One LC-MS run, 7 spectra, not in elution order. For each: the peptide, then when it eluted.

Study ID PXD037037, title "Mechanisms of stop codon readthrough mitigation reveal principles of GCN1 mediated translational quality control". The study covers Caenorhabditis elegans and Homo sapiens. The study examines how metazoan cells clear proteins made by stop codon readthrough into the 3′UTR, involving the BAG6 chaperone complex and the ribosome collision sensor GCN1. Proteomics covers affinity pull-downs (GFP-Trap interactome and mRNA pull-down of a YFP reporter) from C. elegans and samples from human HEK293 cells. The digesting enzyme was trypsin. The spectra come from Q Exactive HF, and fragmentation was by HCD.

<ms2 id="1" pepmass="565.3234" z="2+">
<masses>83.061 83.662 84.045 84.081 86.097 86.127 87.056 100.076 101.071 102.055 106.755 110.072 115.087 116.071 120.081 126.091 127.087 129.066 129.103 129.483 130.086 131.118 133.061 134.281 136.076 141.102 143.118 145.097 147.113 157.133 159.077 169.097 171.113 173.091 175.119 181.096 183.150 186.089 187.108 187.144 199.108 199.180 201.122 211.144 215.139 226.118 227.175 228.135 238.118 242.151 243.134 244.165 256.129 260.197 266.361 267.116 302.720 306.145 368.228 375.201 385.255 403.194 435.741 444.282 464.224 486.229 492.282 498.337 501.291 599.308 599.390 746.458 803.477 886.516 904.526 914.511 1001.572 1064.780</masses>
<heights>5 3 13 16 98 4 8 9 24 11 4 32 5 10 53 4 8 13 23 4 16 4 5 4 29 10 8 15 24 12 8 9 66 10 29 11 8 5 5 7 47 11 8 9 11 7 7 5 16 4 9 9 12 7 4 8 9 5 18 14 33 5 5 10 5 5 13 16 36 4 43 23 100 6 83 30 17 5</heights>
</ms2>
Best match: GAPTGFTLPIR (0.99)
Matched peaks: y1 = 175.119, y3 = 385.255, y4 = 498.337, y5 = 599.390, y6 = 746.458, y7 = 803.477, y8 = 904.526, y9 = 1001.572, y9^2+ = 501.291, b2 = 129.066, b3 = 226.118, y3-NH3 = 368.228, y8-H2O = 886.516, y9-H2O^2+ = 492.282, a2 = 101.071, int. AP-CO = 141.102, int. TG = 159.077, int. AP = 169.097, int. PT-CO = 171.113, int. PT-H2O = 181.096, int. LP-CO = 183.150, int. TL-CO = 187.144, int. PT = 199.108, int. LP = 211.144, int. TL = 215.139, int. PTG-H2O = 238.118, int. PTG = 256.129, int. TGF = 306.145, int. PTGF = 403.194, imm. L/I = 86.097, imm. F = 120.081
RT (min): 118.4

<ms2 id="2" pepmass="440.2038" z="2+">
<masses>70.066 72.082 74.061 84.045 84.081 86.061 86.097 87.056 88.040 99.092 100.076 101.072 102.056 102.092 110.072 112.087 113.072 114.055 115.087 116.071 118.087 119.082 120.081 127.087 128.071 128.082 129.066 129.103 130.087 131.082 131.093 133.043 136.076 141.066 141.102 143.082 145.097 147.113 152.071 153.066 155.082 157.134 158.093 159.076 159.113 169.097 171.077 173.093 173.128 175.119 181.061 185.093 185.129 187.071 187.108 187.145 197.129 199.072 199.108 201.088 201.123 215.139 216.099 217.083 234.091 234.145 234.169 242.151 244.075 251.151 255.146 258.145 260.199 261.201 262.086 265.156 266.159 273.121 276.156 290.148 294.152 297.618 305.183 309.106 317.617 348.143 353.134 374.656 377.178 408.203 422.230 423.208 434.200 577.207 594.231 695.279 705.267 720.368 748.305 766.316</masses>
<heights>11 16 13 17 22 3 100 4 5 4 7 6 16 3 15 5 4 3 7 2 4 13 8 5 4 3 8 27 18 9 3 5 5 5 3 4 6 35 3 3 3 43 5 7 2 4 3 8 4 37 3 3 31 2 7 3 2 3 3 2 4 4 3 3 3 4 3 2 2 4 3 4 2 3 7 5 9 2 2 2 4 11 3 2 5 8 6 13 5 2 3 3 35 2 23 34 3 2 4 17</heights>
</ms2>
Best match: LATC(cam)GSDR (0.99)
Matched peaks: y1 = 175.119, y2 = 290.148, y3 = 377.178, y4 = 434.200, y5 = 594.231, y5^2+ = 297.618, y6 = 695.279, y6^2+ = 348.143, y7 = 766.316, b2 = 185.129, y1-NH3 = 158.093, y2-NH3 = 273.121, y5-NH3 = 577.207, y7-H2O = 748.305, y7-H2O^2+ = 374.656, a2 = 157.134, int. AT-CO = 145.097, int. AT-H2O = 155.082, int. AT = 173.093, int. TC(cam)-CO = 234.091, int. TC(cam)-H2O = 244.075, int. TC(cam) = 262.086, imm. T = 74.061, imm. L/I = 86.097, imm. D = 88.040, imm. R-NH3 = 112.087, imm. C(cam) = 133.043
RT (min): 10.8

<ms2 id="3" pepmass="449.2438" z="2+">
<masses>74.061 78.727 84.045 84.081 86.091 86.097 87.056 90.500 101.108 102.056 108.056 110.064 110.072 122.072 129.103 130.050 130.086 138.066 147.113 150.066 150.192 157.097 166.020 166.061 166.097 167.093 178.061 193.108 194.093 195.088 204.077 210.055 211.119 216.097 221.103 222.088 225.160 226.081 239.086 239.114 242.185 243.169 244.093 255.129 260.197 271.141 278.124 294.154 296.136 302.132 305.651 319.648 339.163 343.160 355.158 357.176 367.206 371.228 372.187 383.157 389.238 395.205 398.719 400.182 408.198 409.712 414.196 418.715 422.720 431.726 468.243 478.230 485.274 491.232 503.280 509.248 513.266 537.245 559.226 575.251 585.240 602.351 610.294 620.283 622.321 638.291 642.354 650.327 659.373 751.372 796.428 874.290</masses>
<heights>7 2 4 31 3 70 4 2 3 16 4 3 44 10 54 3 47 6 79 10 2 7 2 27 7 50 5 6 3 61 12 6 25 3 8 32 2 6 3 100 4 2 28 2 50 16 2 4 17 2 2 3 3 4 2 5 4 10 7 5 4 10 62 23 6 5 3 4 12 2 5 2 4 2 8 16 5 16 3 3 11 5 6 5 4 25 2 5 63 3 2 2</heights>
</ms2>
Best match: THGVNELK (0.99)
Matched peaks: y1 = 147.113, y2 = 260.197, y3 = 389.238, y4 = 503.280, y5 = 602.351, y6 = 659.373, y7 = 796.428, y7^2+ = 398.719, b2 = 239.114, b3 = 296.136, b4 = 395.205, b5 = 509.248, b5^2+ = 255.129, b6 = 638.291, b6^2+ = 319.648, b7 = 751.372, y1-H2O = 129.103, y1-NH3 = 130.086, y2-H2O = 242.185, y2-NH3 = 243.169, y3-H2O = 371.228, y4-H2O = 485.274, b2-H2O = 221.103, b3-H2O = 278.124, b5-H2O = 491.232, b6-H2O = 620.283, a1 = 74.061, a2 = 211.119, a6 = 610.294, int. GV = 157.097, int. HG-CO = 167.093, int. HG = 195.088, int. NE-CO = 216.097, int. NE-H2O = 226.081, int. NE = 244.093, int. GVN = 271.141, int. HGV = 294.154, int. VNE = 343.160, int. NEL = 357.176, int. GVNE = 400.182, int. HGVN = 408.198, imm. E-H2O = 84.045, imm. K-NH3 = 84.081, imm. L/I = 86.097, imm. N = 87.056, imm. K = 101.108, imm. E = 102.056, imm. H = 110.072
RT (min): 14.4

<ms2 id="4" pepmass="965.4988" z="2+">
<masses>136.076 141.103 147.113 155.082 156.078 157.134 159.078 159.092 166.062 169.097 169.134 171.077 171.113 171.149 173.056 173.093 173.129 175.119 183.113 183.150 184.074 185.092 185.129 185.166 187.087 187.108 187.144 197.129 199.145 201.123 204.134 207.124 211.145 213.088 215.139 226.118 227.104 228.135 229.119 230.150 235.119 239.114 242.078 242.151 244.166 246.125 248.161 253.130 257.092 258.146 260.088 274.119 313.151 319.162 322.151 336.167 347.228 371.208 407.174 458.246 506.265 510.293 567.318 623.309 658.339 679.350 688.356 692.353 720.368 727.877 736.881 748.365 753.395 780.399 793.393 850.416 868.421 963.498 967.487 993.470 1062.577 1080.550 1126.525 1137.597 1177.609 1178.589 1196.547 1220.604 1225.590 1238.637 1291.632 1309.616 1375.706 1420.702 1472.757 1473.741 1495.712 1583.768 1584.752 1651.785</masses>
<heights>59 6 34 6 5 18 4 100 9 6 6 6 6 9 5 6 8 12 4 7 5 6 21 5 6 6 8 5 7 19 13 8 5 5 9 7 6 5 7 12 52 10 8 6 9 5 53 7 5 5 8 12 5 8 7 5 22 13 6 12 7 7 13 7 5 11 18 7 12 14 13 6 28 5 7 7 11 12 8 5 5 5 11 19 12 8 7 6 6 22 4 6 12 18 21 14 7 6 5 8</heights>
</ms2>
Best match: ALWSPHTGIVDWGYVTK (0.99)
Matched peaks: y1 = 147.113, y2 = 248.161, y3 = 347.228, y4 = 510.293, y5 = 567.318, y6 = 753.395, y7 = 868.421, y8 = 967.487, y10 = 1137.597, y11 = 1238.637, y12 = 1375.706, y12^2+ = 688.356, y13 = 1472.757, y13^2+ = 736.881, y14^2+ = 780.399, b2 = 185.129, b3 = 371.208, b4 = 458.246, b6 = 692.353, b7 = 793.393, b8 = 850.416, b9 = 963.498, b10 = 1062.577, b11 = 1177.609, b13 = 1420.702, b14 = 1583.768, y2-H2O = 230.150, y12-H2O^2+ = 679.350, y13-H2O^2+ = 727.877, a2 = 157.134, int. TG = 159.078, int. GI = 171.113, int. VT-CO = 173.129, int. VT-H2O = 183.113, int. SP = 185.092, int. VT = 201.123, int. PH-CO = 207.124, int. PH = 235.119, int. HT = 239.114, int. WS-CO = 246.125, int. WS = 274.119, int. SPH = 322.151, int. PHT = 336.167, int. WGY = 407.174, imm. Y = 136.076, imm. W = 159.092
RT (min): 139.7

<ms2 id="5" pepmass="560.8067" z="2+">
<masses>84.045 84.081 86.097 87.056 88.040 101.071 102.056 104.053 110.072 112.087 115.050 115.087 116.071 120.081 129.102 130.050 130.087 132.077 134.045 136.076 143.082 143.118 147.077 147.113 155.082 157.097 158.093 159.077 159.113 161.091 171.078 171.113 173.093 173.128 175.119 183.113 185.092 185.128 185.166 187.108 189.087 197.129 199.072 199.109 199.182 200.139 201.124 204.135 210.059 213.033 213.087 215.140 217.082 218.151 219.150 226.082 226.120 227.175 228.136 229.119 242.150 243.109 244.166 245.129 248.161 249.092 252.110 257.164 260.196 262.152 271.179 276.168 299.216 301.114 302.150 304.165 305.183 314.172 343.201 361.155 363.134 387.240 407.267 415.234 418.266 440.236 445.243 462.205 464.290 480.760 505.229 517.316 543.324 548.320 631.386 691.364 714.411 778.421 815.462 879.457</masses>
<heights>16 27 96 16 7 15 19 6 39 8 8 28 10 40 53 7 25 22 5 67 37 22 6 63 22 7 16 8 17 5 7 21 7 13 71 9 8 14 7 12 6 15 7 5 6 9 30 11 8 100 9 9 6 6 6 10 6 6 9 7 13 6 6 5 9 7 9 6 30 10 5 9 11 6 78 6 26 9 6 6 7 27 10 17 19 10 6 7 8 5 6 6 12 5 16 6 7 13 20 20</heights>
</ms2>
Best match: AAVTM(ox)NVIGTK (0.99)
Matched peaks: y1 = 147.113, y2 = 248.161, y3 = 305.183, y4 = 418.266, y6 = 631.386, y7 = 778.421, y8 = 879.457, y8^2+ = 440.236, b2 = 143.082, b3 = 242.150, b4 = 343.201, y1-H2O = 129.102, y1-NH3 = 130.087, y8-CH4SO = 815.462, y9-H2O^2+ = 480.760, a2 = 115.087, int. M(ox)NV = 361.155, int. TM(ox)N = 363.134, int. VTM(ox)N = 462.205, imm. K-NH3 = 84.081, imm. L/I = 86.097, imm. N = 87.056, imm. M = 104.053
RT (min): 47.8

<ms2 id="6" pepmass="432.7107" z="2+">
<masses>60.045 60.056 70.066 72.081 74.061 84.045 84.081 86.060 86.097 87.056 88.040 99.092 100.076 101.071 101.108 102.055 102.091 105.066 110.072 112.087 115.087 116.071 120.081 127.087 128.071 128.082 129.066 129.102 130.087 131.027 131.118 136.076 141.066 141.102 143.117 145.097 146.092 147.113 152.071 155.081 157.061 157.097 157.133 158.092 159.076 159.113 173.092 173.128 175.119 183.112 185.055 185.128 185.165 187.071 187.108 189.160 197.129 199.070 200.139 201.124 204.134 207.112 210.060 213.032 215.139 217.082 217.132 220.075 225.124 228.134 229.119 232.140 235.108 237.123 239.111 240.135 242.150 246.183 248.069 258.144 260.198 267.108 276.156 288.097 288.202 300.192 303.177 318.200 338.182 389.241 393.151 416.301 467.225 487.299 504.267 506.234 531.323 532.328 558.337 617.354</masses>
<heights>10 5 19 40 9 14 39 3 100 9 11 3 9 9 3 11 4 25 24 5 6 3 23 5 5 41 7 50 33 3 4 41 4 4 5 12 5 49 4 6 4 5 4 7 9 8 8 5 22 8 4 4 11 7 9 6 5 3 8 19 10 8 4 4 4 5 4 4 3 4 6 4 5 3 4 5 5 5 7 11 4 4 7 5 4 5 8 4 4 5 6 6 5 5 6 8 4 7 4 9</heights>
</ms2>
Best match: SC(cam)IDIEK (0.95)
Matched peaks: y1 = 147.113, y2 = 276.156, y3 = 389.241, y4 = 504.267, y5 = 617.354, b2 = 248.069, y1-H2O = 129.102, y1-NH3 = 130.087, y2-H2O = 258.144, a1 = 60.045, a2 = 220.075, imm. E-H2O = 84.045, imm. K-NH3 = 84.081, imm. L/I = 86.097, imm. D = 88.040, imm. K = 101.108, imm. E = 102.055
RT (min): 37.1

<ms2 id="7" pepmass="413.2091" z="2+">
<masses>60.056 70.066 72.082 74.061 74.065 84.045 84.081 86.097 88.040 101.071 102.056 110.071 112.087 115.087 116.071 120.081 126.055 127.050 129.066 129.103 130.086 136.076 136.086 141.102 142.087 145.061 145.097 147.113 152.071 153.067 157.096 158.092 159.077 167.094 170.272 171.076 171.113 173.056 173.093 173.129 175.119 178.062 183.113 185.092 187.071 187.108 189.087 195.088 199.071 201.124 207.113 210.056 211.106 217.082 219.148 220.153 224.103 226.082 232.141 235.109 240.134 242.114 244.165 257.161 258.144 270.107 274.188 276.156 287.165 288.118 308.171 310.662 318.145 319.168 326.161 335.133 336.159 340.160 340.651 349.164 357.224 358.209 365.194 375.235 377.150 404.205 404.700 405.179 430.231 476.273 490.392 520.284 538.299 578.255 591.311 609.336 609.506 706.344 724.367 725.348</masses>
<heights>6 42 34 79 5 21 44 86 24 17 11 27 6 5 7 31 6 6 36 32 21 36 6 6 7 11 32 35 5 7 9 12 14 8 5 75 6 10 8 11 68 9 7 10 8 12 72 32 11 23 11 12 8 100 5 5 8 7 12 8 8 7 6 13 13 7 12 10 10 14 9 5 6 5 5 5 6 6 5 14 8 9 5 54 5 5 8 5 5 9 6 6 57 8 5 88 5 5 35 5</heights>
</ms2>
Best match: TDAYTVR (0.99)
Matched peaks: y1 = 175.119, y2 = 274.188, y3 = 375.235, y4 = 538.299, y5 = 609.336, y6 = 724.367, b2 = 217.082, b3 = 288.118, y1-NH3 = 158.092, y2-NH3 = 257.161, y3-H2O = 357.224, y3-NH3 = 358.209, y4-H2O = 520.284, b2-H2O = 199.071, b3-H2O = 270.107, a1 = 74.061, a2 = 189.087, prec-H2O^2+ = 404.205, prec-NH3^2+ = 404.700, int. DA-CO = 159.077, int. TV-CO = 173.129, int. TV-H2O = 183.113, int. DA = 187.071, int. TV = 201.124, int. AY-CO = 207.113, int. AY = 235.109, imm. V = 72.082, imm. D = 88.040, imm. R-NH3 = 112.087, imm. Y = 136.076
RT (min): 23.4